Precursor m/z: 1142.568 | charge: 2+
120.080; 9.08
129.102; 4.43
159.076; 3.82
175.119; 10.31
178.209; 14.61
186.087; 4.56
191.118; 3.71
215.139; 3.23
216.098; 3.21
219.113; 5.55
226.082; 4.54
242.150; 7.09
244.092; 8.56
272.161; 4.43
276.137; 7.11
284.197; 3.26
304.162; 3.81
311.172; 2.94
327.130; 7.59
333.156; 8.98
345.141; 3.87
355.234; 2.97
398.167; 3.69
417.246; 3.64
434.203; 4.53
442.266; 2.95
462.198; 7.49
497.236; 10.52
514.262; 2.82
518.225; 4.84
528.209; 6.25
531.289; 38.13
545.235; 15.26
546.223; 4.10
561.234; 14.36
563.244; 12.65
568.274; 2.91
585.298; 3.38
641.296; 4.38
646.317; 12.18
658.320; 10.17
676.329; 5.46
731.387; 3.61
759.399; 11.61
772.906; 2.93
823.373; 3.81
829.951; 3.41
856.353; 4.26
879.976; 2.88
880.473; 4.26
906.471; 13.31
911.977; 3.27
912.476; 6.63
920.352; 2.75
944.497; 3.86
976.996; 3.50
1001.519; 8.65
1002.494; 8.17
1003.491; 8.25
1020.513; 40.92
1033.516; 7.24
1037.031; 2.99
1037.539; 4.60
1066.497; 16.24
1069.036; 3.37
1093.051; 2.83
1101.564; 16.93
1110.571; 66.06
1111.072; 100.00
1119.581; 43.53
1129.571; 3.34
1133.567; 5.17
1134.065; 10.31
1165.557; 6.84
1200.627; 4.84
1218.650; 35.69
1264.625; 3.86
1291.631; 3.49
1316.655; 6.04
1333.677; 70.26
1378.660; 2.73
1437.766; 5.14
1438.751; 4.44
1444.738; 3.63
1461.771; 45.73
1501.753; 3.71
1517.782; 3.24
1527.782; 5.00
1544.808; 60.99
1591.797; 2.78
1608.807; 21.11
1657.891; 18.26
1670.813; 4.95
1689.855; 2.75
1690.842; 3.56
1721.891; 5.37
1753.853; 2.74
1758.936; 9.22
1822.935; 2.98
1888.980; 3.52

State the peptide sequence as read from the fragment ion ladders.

The neutral mass of the precursor (m/z 1142.568, 2+) is 2283.121 Da.

For the y series, read from the C-terminus and start from water plus a proton (19.018):
y1 175.119: +156.101 = R
y2 304.162: +129.043 = E
y3 417.246: +113.084 = L/I
y4 531.289: +114.043 = N
y5 646.317: +115.028 = D
y6 759.399: +113.082 = L/I
y7 906.471: +147.072 = F
y8 1020.513: +114.042 = N
y9 1119.581: +99.068 = V
y10 1218.650: +99.069 = V
y11 1333.677: +115.027 = D
y12 1461.771: +128.094 = K
y13 1608.807: +147.036 = M(+15.99)
y14 1721.891: +113.084 = L/I
y15 1822.935: +101.044 = T
What remains between the final y ion and the whole peptide (MH+)? 461.19 = an unassigned stretch

b series read N-terminus first; origin at a proton (1.007):
b2 219.113: +218.106 = a gap that could be A + F
b3 333.156: +114.043 = N
b4 462.198: +129.042 = E
b5 563.244: +101.046 = T
b6 676.329: +113.085 = L/I
b7 823.373: +147.044 = M(+15.99)
b9 1066.497: +243.124 = a gap that could be D + K, or R + S
b10 1165.557: +99.060 = V
b11 1264.625: +99.068 = V
b12 1378.660: +114.035 = N
b(n) 1753.853: +375.193 = an unassigned stretch

So far the sequence reads {218.106}NETLM(ox)KDVVNFLDNLER, with masses in place of the unread parts. Mass does not tell L from I, so L stands for either.

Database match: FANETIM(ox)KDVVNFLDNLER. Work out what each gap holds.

218.106 Da is FA, whose residues add up to 218.106.
The whole peptide comes to 2283.121 Da, against 2283.121 measured.

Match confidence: 0.99
Fragment annotation: prec-CH4SO++ 13C 1111.072, y11+ 1333.677, prec-CH4SO++ 1110.571, y13-CH4SO+ 1544.808, y12+ 1461.771, y9+ 1119.581, y8+ 1020.513, y4+ 531.289, y10+ 1218.650, y13+ 1608.807, y14-CH4SO+ 1657.891, y9-H2O+ 1101.564, b9+ 1066.497, b5-H2O+ 545.235, y7+ 906.471, b5+ 563.244, y5+ 646.317, y6+ 759.399, y1+ 175.119, prec-NH3++ 1134.065, b6-H2O+ 658.320, y15-CH4SO+ 1758.936, immonium F 120.080, b3+ 333.156, y17-CH4SO++ 1001.519, internal NE 244.092, y8-NH3+ 1003.491, y8-H2O+ 1002.494, internal NET-H2O 327.130, b4+ 462.198, y17++ 1033.516, internal M(ox)K 276.137, b10+ 1165.557, y15++ 13C 912.476, y11-NH3+ 1316.655, b2+ 219.113, b6+ 676.329, y14+ 1721.891, prec-H2O++ 1133.567, y10-H2O+ 1200.627, y18-CH4SO++ 13C 1037.539, internal AN 186.087, internal NE-H2O 226.082, a4+ 434.203, y15-CH4SO++ 13C 880.473, b5-NH3+ 546.223, internal NET 345.141, b11+ 1264.625, y2+ 304.162, b7+ 823.373, a2+ 191.118, y3+ 417.246, y12-NH3+ 1444.738, y12++ 731.387, b15-CH4SO+ 13C 1690.842, y18++ 1069.036, y15++ 911.977, internal TI 215.139, internal NE-CO 216.098, y18-CH4SO++ 1037.031, y15+ 1822.935, internal KDVV 442.266, y15-CH4SO++ 879.976, y4-NH3+ 514.262, b15-CH4SO+ 1689.855, b15+ 1753.853, b12+ 1378.660